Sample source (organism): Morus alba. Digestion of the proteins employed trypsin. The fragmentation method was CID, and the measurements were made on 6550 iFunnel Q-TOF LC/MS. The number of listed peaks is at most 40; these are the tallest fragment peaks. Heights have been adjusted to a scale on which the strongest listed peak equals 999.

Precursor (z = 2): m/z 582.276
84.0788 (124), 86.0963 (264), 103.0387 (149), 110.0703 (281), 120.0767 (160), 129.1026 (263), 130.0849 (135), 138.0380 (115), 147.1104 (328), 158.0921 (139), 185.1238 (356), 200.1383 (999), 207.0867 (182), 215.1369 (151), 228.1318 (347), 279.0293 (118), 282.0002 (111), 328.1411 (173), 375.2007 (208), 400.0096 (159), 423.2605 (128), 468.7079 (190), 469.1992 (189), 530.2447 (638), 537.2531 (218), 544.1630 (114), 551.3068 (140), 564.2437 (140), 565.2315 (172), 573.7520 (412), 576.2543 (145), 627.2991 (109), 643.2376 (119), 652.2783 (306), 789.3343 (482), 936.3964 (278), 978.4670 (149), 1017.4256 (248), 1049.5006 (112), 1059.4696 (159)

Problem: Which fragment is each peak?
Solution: [(147.1104, "y1 +K"), (537.2531, "y4 +C[Carbamidomethyl]MV"), (652.2783, "y5 +D"), (789.3343, "y6 +H"), (936.3964, "y7 +F"), (468.7079, "y7(2+)"), (1049.5006, "y8 +L"), (228.1318, "b2 +NL"), (375.2007, "b3 +F"), (627.2991, "b5 +HD"), (1017.4256, "b8 +C[Carbamidomethyl]MV"), (129.1026, "y1-18"), (130.0849, "y1-17"), (200.1383, "a2"), (573.7520, "precursor-17(2+)"), (544.1630, "internal HDC[Carbamidomethyl]M"), (86.0963, "imm(L/I)"), (110.0703, "imm(H)")]

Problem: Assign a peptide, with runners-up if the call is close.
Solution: NLFHDC[Carbamidomethyl]MVK (90%)